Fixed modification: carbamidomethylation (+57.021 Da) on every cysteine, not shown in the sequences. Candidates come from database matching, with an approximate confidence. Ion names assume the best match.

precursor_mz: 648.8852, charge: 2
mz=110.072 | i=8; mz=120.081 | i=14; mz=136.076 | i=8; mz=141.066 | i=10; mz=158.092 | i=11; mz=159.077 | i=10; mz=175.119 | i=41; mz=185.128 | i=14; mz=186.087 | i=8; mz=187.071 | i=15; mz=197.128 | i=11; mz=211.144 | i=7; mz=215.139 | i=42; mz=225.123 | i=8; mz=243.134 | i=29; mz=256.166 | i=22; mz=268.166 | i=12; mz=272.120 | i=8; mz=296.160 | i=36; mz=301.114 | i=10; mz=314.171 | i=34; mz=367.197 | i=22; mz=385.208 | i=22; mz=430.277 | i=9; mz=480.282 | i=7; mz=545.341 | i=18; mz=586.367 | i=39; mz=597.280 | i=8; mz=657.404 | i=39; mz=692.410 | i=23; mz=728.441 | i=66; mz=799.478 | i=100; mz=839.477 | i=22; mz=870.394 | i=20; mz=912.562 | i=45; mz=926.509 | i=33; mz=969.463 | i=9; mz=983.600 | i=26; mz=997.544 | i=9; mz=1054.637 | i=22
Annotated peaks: y9 at 799.478, y8 at 728.441, y10 at 912.562, a2 at 215.139, y1 at 175.119, y7 at 657.404, y6 at 586.367, b3-H2O at 296.160, b3 at 314.171, b2 at 243.134, y11 at 983.600, b4-H2O at 367.197, y12 at 1054.637, internal-LAA at 256.166, b4 at 385.208, internal-LA at 185.128, y1-NH3 at 158.092, y4 at 430.277, b2-H2O at 225.123, b5-H2O at 480.282
Top candidate: ELAALAAAGVALAR
Estimated confidence: confident, 99%
Chemical formula: C57H101N17O17
Monoisotopic mass: 1295.7561 Da
Error: -0.2 ppm
Share of listed intensity explained: 71%
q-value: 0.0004
Source protein: Enhancer of mRNA-decapping protein 3 (LOC118265890, A0A9R0CZG8)
Residues: 377-390
Organism: Spodoptera frugiperda
Precursor neutral mass: 1295.756 Da
Stretches of unproven order: E1-L2, G9-V10, A11-A13

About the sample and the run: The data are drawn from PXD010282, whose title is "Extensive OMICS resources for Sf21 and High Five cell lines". Organisms in this study: Spodoptera frugiperda and Trichoplusia ni. Recorded for this sample: strain: Sf21; material: cells; extract: tryptic peptides, high pH reversed-phase prefractionated; method: MaxQuant Andromeda peak list, HCD FTMS. Enzyme used for proteolysis: trypsin. Fragments with a clear isotope pattern were recalculated as singly charged ions.